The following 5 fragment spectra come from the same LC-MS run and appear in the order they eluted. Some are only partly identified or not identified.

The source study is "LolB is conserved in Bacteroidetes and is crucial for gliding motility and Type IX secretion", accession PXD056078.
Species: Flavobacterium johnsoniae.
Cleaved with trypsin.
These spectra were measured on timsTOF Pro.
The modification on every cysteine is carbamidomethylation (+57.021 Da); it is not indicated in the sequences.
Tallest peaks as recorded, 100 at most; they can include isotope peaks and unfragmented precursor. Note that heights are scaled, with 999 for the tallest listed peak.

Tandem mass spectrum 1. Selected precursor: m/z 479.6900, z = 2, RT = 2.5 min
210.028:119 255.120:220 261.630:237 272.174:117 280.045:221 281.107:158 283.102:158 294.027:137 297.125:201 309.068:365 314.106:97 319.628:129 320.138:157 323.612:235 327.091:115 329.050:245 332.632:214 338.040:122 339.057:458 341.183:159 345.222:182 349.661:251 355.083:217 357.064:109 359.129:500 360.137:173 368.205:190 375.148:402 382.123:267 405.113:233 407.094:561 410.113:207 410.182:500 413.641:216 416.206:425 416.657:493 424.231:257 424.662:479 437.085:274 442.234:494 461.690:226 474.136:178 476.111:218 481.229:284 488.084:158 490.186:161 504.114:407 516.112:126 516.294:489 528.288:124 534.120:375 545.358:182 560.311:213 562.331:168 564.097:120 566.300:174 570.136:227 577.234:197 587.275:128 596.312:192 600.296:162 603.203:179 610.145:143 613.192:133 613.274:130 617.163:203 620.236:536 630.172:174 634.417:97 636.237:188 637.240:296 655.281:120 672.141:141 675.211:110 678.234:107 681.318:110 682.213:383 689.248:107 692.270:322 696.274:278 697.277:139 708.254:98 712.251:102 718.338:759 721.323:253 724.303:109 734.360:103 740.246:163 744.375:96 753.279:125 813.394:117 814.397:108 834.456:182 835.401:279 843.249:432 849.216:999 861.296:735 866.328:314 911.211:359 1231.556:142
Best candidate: unknown
Neutral mass: 957.365 Da

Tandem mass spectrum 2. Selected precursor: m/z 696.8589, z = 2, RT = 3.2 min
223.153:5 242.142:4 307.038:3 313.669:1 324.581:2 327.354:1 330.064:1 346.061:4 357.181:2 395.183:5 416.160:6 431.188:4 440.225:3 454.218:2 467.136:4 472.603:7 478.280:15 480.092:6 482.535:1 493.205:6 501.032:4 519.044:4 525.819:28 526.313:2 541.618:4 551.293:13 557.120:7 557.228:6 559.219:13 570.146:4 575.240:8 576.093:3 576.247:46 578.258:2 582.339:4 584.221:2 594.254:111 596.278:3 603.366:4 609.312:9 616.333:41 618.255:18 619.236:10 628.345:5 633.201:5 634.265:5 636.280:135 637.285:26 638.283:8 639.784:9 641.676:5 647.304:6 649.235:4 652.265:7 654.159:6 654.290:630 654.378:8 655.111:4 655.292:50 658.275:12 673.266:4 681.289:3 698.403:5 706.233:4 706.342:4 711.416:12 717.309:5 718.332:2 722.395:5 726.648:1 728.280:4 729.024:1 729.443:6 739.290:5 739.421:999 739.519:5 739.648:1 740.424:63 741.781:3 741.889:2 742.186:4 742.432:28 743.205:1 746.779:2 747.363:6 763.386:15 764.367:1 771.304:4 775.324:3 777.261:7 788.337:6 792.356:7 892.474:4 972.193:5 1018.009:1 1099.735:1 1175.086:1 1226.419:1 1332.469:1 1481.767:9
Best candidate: unidentified
Neutral mass: 1391.703 Da

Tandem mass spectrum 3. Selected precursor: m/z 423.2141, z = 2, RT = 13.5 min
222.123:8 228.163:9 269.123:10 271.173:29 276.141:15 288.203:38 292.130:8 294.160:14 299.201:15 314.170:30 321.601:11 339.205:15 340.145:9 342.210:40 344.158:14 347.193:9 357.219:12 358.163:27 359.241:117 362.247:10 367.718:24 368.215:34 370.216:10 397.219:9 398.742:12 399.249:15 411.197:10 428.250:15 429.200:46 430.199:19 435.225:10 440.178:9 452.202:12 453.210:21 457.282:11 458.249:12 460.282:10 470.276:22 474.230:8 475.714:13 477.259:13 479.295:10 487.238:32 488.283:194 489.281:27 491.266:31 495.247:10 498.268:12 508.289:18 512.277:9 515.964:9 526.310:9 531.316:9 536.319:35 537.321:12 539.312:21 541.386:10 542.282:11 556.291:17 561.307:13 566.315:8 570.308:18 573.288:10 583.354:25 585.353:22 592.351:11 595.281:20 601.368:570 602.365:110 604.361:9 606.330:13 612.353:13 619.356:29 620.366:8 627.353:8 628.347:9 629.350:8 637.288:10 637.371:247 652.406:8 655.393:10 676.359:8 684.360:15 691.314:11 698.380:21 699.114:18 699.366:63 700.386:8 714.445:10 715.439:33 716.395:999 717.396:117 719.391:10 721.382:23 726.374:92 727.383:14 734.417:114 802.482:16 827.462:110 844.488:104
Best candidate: not identified
Neutral mass: 844.414 Da

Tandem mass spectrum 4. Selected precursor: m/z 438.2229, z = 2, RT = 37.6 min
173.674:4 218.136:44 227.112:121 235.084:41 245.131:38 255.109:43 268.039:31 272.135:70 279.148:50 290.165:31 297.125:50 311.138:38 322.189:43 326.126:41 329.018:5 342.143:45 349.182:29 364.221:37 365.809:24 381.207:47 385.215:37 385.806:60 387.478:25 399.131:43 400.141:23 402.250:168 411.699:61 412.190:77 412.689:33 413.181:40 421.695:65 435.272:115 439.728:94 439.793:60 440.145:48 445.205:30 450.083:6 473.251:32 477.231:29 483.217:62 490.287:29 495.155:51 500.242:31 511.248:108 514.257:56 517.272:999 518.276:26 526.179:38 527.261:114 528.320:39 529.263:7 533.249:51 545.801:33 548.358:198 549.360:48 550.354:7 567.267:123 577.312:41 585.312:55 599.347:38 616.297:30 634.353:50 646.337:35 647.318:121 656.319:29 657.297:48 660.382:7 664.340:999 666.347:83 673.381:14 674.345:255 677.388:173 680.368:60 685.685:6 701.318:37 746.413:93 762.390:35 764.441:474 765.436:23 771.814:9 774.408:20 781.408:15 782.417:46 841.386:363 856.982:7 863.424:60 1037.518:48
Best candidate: no reliable match
Neutral mass: 874.431 Da

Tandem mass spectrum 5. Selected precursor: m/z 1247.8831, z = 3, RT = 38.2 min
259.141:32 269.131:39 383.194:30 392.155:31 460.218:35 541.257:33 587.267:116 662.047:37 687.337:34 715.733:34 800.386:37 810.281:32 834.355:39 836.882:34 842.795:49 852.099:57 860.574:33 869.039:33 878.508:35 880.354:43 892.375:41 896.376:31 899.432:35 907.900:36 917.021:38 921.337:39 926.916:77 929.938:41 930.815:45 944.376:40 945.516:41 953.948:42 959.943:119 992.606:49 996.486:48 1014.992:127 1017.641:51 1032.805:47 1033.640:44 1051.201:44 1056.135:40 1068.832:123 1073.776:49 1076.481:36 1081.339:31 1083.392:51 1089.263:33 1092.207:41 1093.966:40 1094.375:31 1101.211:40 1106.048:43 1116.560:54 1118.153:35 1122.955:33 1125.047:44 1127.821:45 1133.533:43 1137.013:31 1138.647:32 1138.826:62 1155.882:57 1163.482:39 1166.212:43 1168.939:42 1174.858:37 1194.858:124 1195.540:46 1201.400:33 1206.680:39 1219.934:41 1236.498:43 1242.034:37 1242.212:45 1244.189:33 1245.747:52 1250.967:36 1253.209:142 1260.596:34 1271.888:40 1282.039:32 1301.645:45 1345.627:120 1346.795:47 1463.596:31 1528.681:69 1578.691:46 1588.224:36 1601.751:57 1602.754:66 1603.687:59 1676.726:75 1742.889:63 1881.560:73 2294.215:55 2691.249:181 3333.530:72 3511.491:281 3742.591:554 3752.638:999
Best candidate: not identified
Neutral mass: 3740.627 Da